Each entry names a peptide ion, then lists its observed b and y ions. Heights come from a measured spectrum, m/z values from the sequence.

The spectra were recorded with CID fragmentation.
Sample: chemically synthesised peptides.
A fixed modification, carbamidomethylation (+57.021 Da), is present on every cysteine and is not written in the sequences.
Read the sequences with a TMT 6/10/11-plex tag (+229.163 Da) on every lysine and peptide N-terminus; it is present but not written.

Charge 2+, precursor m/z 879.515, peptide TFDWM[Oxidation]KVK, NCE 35
1) 376.276;17 [y1]
2) 583.362;50 [y5^2]
3) 593.313;100 [b3]
4) 1165.717;67 [y5]

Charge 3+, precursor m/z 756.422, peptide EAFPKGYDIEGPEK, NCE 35
1) 359.213;4 [b1]
2) 376.276;6 [y1]
3) 430.250;5 [b2]
4) 516.318;4 [b5^2]
5) 544.829;2 [b6^2]
6) 577.318;8 [b3]
7) 602.371;7 [y3]
8) 626.361;3 [b7^2]
9) 659.393;23 [y4]
10) 683.874;100 [b8^2]
11) 740.416;5 [b9^2]
12) 788.435;6 [y5]
13) 804.937;32 [b10^2]
14) 833.448;9 [b11^2]
15) 845.974;17 [y11^2]
16) 901.519;29 [y6]
17) 919.509;5 [y12^2]
18) 946.496;7 [b13^2]
19) 955.027;12 [y13^2]
20) 1016.546;3 [y7]
21) 1179.609;1 [y8]
22) 1236.631;2 [y9]

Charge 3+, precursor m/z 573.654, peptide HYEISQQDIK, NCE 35
1) 245.184;1 [y2^2]
2) 330.171;5 [b3^2]
3) 367.229;8 [b1]
4) 376.276;61 [y1]
5) 386.713;14 [b4^2]
6) 430.229;7 [b5^2]
7) 430.756;9 [y5^2]
8) 474.272;9 [y6^2]
9) 489.360;31 [y2]
10) 494.258;27 [b6^2]
11) 530.292;8 [b2]
12) 558.288;58 [b7^2]
13) 604.387;47 [y3]
14) 615.801;100 [b8^2]
15) 659.335;15 [b3]
16) 672.343;38 [b9^2]
17) 676.867;1 [y9^2]
18) 732.445;27 [y4]
19) 772.419;27 [b4]
20) 859.451;12 [b5]
21) 860.504;8 [y5]
22) 947.536;2 [y6]
23) 987.510;10 [b6]

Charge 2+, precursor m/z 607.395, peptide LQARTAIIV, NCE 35
1) 231.170;6 [y2]
2) 343.254;10 [b1]
3) 344.254;2 [y3]
4) 349.729;8 [b4^2]
5) 400.253;5 [b5^2]
6) 436.272;25 [y8^2]
7) 471.313;8 [b2]
8) 492.314;100 [b7^2]
9) 542.350;6 [b3]
10) 548.856;95 [b8^2]
11) 672.440;5 [y6]
12) 698.451;2 [b4]
13) 743.477;7 [y7]
14) 870.536;7 [b6]
15) 871.536;21 [y8]
16) 983.620;25 [b7]
17) 1096.704;3 [b8]

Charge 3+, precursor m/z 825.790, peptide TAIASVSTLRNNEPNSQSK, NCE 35
1) 331.218;6 [b1]
2) 376.276;10 [y1]
3) 402.255;10 [b2]
4) 445.251;3 [y6^2]
5) 463.308;10 [y2]
6) 509.772;3 [y7^2]
7) 515.339;13 [b3]
8) 566.793;3 [y8^2]
9) 586.376;9 [b4]
10) 591.366;3 [y3]
11) 615.374;9 [b10^2]
12) 623.815;9 [y9^2]
13) 672.396;4 [b11^2]
14) 673.408;10 [b5]
15) 678.398;10 [y4]
16) 701.865;6 [y10^2]
17) 729.417;19 [b12^2]
18) 758.407;13 [y11^2]
19) 772.477;55 [b6]
20) 792.441;21 [y5]
21) 793.939;100 [b13^2]
22) 808.931;43 [y12^2]
23) 842.465;4 [b14^2]
24) 852.447;6 [y13^2]
25) 859.509;6 [b7]
26) 889.494;42 [y6]
27) 899.486;9 [b15^2]
28) 901.982;6 [y14^2]
29) 943.003;4 [b16^2]
30) 945.498;18 [y15^2]
31) 960.556;3 [b8]
32) 981.016;18 [y16^2]
33) 1007.032;7 [b17^2]
34) 1018.537;7 [y7]
35) 1037.558;24 [y17^2]
36) 1050.548;6 [b18^2]
37) 1073.640;39 [b9]
38) 1132.580;6 [y8]
39) 1229.741;3 [b10]
40) 1246.623;6 [y9]
41) 1586.870;4 [b13]

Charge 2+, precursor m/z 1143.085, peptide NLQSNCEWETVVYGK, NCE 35
1) 344.213;13 [b1]
2) 376.276;14 [y1]
3) 433.297;45 [y2]
4) 457.297;22 [b2]
5) 585.356;45 [b3]
6) 596.361;100 [y3]
7) 605.837;1 [y8^2]
8) 672.388;16 [b4]
9) 695.429;85 [y4]
10) 786.431;28 [b5]
11) 794.497;27 [y5]
12) 850.911;1 [y12^2]
13) 895.545;65 [y6]
14) 914.940;1 [y13^2]
15) 946.461;26 [b6]
16) 971.483;2 [y14^2]
17) 1024.588;41 [y7]
18) 1075.504;69 [b7]
19) 1210.667;54 [y8]
20) 1261.583;35 [b8]
21) 1339.710;18 [y9]
22) 1390.626;56 [b9]
23) 1491.674;30 [b10]
24) 1499.740;21 [y10]
25) 1590.742;39 [b11]
26) 1613.783;17 [y11]
27) 1689.810;59 [b12]
28) 1700.815;39 [y12]
29) 1828.874;13 [y13]
30) 1852.874;23 [b13]
31) 1909.895;7 [b14]
32) 1941.958;9 [y14]

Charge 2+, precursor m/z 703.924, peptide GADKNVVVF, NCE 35
1) 415.760;1 [b4^2]
2) 472.782;1 [b5^2]
3) 473.256;27 [b3]
4) 522.316;39 [b6^2]
5) 571.850;100 [b7^2]
6) 621.385;91 [b8^2]
7) 934.592;16 [y6]
8) 1043.625;2 [b6]
9) 1049.619;1 [y7]
10) 1142.693;2 [b7]

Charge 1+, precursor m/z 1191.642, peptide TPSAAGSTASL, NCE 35
1) 331.218;2 [b1]
2) 515.303;16 [b3]
3) 535.272;1 [y6]
4) 586.340;37 [b4]
5) 606.309;3 [y7]
6) 657.377;49 [b5]
7) 677.346;4 [y8]
8) 714.398;27 [b6]
9) 801.430;45 [b7]
10) 861.431;100 [y10]
11) 902.478;63 [b8]
12) 973.515;99 [b9]
13) 1060.547;95 [b10]

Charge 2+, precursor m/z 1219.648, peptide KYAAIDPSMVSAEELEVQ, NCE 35
1) 587.428;4 [b1]
2) 718.405;5 [b9^2]
3) 750.491;3 [b2]
4) 767.939;9 [b10^2]
5) 811.455;3 [b11^2]
6) 817.394;3 [y7]
7) 821.529;4 [b3]
8) 846.973;4 [b12^2]
9) 892.566;7 [b4]
10) 904.426;1 [y8]
11) 911.495;15 [b13^2]
12) 976.016;43 [b14^2]
13) 1005.650;15 [b5]
14) 1032.558;16 [b15^2]
15) 1097.079;84 [b16^2]
16) 1120.677;100 [b6]
17) 1134.535;1 [y10]
18) 1146.614;45 [b17^2]
19) 1304.761;2 [b8]
20) 1318.620;14 [y12]
21) 1435.802;5 [b9]
22) 1534.870;10 [b10]
23) 1621.902;2 [b11]
24) 1692.939;2 [b12]
25) 1821.982;2 [b13]
26) 1951.025;1 [b14]

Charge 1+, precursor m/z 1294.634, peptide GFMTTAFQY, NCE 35
1) 434.260;3 [b2]
2) 565.301;6 [b3]
3) 666.348;6 [b4]
4) 767.396;12 [b5]
5) 838.433;25 [b6]
6) 985.501;28 [b7]
7) 1113.560;100 [b8]

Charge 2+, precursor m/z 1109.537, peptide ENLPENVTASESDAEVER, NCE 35
1) 359.213;9 [b1]
2) 403.230;8 [y3]
3) 473.256;33 [b2]
4) 532.273;3 [y4]
5) 546.744;2 [y10^2]
6) 586.340;37 [b3]
7) 603.310;63 [y5]
8) 683.393;2 [b4]
9) 718.337;5 [y6]
10) 805.369;26 [y7]
11) 812.435;17 [b5]
12) 816.871;1 [y15^2]
13) 873.413;3 [y16^2]
14) 926.478;17 [b6]
15) 934.411;9 [y8]
16) 1021.443;14 [y9]
17) 1025.547;26 [b7]
18) 1092.480;22 [y10]
19) 1126.594;4 [b8]
20) 1193.528;37 [y11]
21) 1197.631;15 [b9]
22) 1284.663;6 [b10]
23) 1292.596;8 [y12]
24) 1406.639;19 [y13]
25) 1413.706;16 [b11]
26) 1500.738;5 [b12]
27) 1535.682;3 [y14]
28) 1615.765;50 [b13]
29) 1632.735;100 [y15]
30) 1686.802;4 [b14]
31) 1745.819;9 [y16]
32) 1815.845;9 [b15]
33) 1859.862;13 [y17]
34) 1914.913;4 [b16]

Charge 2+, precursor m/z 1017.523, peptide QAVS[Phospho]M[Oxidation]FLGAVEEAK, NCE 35
1) 358.229;9 [b1]
2) 376.276;100 [y1]
3) 429.266;10 [b2]
4) 447.313;17 [y2]
5) 466.766;3 [y7^2]
6) 523.308;87 [y8^2]
7) 528.334;21 [b3]
8) 576.355;17 [y3]
9) 670.360;9 [y10^2]
10) 695.333;5 [b4]
11) 705.398;13 [y4]
12) 753.859;8 [y11^2]
13) 803.393;14 [y12^2]
14) 804.466;41 [y5]
15) 838.912;11 [y13^2]
16) 842.368;12 [b5]
17) 875.504;28 [y6]
18) 932.525;82 [y7]
19) 989.436;90 [b6]
20) 1045.609;20 [y8]
21) 1102.521;14 [b7]
22) 1159.542;7 [b8]
23) 1192.677;11 [y9]
24) 1230.579;11 [b9]
25) 1329.648;10 [b10]
26) 1339.713;20 [y10]
27) 1458.690;12 [b11]
28) 1506.711;4 [y11]
29) 1587.733;8 [b12]
30) 1605.780;2 [y12]
31) 1658.770;7 [b13]
32) 1676.817;4 [y13]